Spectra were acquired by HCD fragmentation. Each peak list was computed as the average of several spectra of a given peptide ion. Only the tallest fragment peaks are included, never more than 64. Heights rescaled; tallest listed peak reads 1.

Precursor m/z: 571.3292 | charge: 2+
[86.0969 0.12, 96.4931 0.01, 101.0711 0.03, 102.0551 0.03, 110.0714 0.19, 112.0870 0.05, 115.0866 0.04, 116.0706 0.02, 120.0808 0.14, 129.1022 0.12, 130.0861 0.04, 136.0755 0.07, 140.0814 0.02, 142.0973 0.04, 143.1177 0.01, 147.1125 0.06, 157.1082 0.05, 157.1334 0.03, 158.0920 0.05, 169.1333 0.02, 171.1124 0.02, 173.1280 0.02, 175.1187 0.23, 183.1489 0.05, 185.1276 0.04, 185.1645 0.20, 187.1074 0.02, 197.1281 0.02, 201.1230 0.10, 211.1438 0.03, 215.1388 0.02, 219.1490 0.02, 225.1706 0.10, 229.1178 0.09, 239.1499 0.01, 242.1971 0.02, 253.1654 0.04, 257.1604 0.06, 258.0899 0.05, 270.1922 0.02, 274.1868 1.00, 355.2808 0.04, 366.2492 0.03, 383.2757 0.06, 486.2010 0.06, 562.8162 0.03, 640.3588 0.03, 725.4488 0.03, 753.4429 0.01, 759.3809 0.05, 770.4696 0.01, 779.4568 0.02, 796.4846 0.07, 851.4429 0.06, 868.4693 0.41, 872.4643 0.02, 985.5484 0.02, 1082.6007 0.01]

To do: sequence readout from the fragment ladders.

Precursor m/z = 571.3292, charge = 2+, neutral mass = 1140.644 Da.

y-ion series, C-terminus onward, starting at 19.018 (water plus a proton):
y1 175.1187: +156.1009 = R
y2 274.1868: +99.0681 = V
y? 759.3809: +485.1941 = unidentified residues
y? 872.4643: +113.0834 = L/I
y? 985.5484: +113.0841 = L/I
MH+ minus the last y ion: 156.10 = R

b ions in order from the N-terminus, measured from a proton (1.007):
b2 270.1922: +269.1849 = tentatively L/I + R, order unknown
b3 383.2757: +113.0835 = L/I
b5 640.3588: +257.0831 = tentatively E + Q, order unknown
b6 753.4429: +113.0841 = L/I
b7 868.4693: +115.0264 = D
Taking water and the last b ion from MH+ leaves 255.17 = tentatively R + V, order unknown

Result: RLL[gap 257.0831]LDVR, incomplete where a mass is shown. Read L as L or I.

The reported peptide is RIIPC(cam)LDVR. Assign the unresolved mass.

257.0831 Da is PC(cam), whose residues add up to 257.083.
Whole peptide: calculated 1140.644 Da, measured 1140.644.

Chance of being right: 0.99
Explained peaks: y1 at 175.1187 | y2 at 274.1868 | y6 at 759.3809 | y7 at 872.4643 | y8 at 985.5484 | b2 at 270.1922 | b3 at 383.2757 | b5 at 640.3588 | b6 at 753.4429 | b7 at 868.4693 | y1-H2O at 157.1082 | y1-NH3 at 158.0920 | y2-NH3 at 257.1604 | b2-NH3 at 253.1654 | b3-NH3 at 366.2492 | b7-NH3 at 851.4429 | a2 at 242.1971 | a3 at 355.2808 | a6 at 725.4488 | precursor-NH3++ at 562.8162 | internal IP-CO at 183.1489 | internal LD-CO at 201.1230 | internal IP at 211.1438 | internal LD at 229.1178 | internal PC(cam) at 258.0899 | internal PC(cam)LD at 486.2010 | L/I immonium at 86.0969 | R-NH3 immonium at 112.0870